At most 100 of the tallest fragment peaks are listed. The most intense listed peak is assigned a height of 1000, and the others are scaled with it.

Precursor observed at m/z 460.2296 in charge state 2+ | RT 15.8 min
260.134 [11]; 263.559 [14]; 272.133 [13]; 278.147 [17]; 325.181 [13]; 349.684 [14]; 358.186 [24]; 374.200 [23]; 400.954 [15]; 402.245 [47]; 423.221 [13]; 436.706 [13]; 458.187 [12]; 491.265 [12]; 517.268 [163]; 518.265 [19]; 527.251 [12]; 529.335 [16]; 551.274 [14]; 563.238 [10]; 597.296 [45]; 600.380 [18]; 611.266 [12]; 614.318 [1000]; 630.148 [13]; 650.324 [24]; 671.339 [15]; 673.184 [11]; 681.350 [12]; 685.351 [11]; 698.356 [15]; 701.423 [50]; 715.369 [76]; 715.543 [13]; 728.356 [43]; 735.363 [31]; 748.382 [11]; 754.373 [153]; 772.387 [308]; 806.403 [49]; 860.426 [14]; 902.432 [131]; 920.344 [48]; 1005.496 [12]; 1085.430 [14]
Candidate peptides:
#1 FGTPDINR 99%
PTMs: none
Precursor mass error: -12.3 ppm
Explained intensity: 71%
Cleavages seen: 5 of 7
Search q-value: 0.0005
Source protein: Cell polarity protein (PDIGIT_LOCUS10827, A0A9W4XN58)
Position in protein: 1131-1138
Residues the ladder does not order: I6-R8
Annotation:
m/z 272.133: y2-NH3
m/z 278.147: a3
m/z 358.186: y6^2+
m/z 402.245: y3
m/z 517.268: y4
m/z 597.296: y5-NH3
m/z 614.318: y5
m/z 715.369: y6
m/z 754.373: y7-H2O
m/z 772.387: y7

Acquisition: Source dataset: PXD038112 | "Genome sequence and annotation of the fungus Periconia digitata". The sample was sourced from Periconia digitata. Sample conditions: strain: Y3 (CNCM I-4278); material: mycelium. Digestion of the proteins employed trypsin. Recorded on timsTOF Pro.